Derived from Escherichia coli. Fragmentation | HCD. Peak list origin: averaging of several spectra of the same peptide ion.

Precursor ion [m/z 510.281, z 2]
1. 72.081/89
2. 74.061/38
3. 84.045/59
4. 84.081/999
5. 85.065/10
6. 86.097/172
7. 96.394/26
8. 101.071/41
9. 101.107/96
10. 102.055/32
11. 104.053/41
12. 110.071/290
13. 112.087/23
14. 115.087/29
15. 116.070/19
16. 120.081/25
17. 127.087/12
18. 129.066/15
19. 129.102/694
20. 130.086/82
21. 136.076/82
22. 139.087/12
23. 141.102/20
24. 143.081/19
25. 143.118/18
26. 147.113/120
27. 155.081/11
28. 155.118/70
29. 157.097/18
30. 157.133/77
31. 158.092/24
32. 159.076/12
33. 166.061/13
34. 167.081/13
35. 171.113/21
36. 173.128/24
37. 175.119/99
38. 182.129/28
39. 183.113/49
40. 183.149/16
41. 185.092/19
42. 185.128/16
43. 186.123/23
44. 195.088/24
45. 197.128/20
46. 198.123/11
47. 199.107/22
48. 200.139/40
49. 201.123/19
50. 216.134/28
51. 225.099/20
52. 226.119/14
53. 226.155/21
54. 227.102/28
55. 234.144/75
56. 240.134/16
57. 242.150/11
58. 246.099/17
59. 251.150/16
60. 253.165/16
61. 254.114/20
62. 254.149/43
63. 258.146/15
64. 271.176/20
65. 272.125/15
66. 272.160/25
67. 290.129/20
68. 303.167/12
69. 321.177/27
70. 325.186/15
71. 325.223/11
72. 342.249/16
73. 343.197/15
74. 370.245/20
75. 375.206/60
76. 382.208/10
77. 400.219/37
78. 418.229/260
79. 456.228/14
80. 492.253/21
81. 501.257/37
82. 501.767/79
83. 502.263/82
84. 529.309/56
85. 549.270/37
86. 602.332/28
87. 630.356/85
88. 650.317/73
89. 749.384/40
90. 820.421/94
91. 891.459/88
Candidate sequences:
- KAAVTMPSSK [confident]
Modified residues: none | Intensity explained: 64% | Cleavages seen: 9 of 9 | Protein match: Small ribosomal subunit protein uS8 (rpsH, P0A7W7) | Taxon: Escherichia coli | Order not fixed by the main ion series: none
Matched peaks:
147.113  y_1+
234.144  y_2+
321.177  y_3+
418.229  y_4+
549.270  y_5+
650.317  y_6+
749.384  y_7+
820.421  y_8+
891.459  y_9+
200.139  b_2+
271.176  b_3+
370.245  b_4+
602.332  b_6+
129.102  y_1-H2O+
130.086  y_1-NH3+
216.134  y_2-H2O+
303.167  y_3-H2O+
400.219  y_4-H2O+
182.129  b_2-H2O+
183.113  b_2-NH3+
253.165  b_3-H2O+
254.149  b_3-NH3+
101.107  a_1+
342.249  a_4+
501.767  p-NH3++
242.150  int(AAV)
254.114  int(PSS-H2O)
272.125  int(PSS)
272.160  int(AVT)
343.197  int(AAVT)
72.081  immonium V
74.061  immonium T
84.081  immonium K-NH3
104.053  immonium M
502.263  p-NH3++ isotope